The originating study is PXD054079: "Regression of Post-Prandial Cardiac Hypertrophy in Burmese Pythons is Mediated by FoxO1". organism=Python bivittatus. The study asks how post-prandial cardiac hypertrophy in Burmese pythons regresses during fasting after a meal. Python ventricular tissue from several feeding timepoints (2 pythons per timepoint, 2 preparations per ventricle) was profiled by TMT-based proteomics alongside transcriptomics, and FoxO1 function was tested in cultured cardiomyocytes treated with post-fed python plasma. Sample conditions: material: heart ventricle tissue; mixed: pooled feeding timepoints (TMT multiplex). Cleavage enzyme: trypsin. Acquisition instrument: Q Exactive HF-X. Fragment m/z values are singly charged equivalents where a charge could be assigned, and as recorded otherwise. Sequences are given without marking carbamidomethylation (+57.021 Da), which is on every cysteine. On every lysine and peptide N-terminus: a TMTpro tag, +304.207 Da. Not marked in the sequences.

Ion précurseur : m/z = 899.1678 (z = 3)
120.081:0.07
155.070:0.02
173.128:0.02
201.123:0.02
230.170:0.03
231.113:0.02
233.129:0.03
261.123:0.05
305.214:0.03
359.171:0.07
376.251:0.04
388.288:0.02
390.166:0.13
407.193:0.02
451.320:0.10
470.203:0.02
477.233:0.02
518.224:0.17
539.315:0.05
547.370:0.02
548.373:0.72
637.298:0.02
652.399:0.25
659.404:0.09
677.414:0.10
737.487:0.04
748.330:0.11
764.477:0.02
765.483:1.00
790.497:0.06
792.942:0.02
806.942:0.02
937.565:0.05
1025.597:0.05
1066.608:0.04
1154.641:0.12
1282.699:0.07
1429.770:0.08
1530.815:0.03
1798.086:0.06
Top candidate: AYLIPYEQFTVEFLEPK (confidence 99%)
Formula: C118[13C]14H197N21[15N]4O34; Theoretical neutral mass: 2694.4806 Da; Backbone bonds with an ion: 15 of 16; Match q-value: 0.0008; From protein: Laminin subunit alpha-5-like (LOC103052526, A0A9F5J3R0); Residues: 1121-1137
Identified fragments:
120.081:0.07 (F immonium)
155.070:0.02 (?)
173.128:0.02 (TV-CO internal)
201.123:0.02 (TV internal)
230.170:0.03 (?)
231.113:0.02 (?)
233.129:0.03 (PY-CO internal)
261.123:0.05 (PY internal)
305.214:0.03 (whole tag)
359.171:0.07 (?)
376.251:0.04 (b1)
388.288:0.02 (?)
390.166:0.13 (PYE internal)
407.193:0.02 (?)
451.320:0.10 (y1)
470.203:0.02 (?)
477.233:0.02 (FTVE internal)
518.224:0.17 (PYEQ internal)
539.315:0.05 (b2)
547.370:0.02 (?)
548.373:0.72 (y2)
637.298:0.02 (?)
652.399:0.25 (b3)
659.404:0.09 (y3-H2O)
677.414:0.10 (y3)
737.487:0.04 (a4)
748.330:0.11 (?)
764.477:0.02 (?)
765.483:1.00 (b4)
790.497:0.06 (y4)
792.942:0.02 (?)
806.942:0.02 (?)
937.565:0.05 (y5)
1025.597:0.05 (b6)
1066.608:0.04 (y6)
1154.641:0.12 (b7)
1282.699:0.07 (b8)
1429.770:0.08 (b9)
1530.815:0.03 (b10)
1798.086:0.06 (?)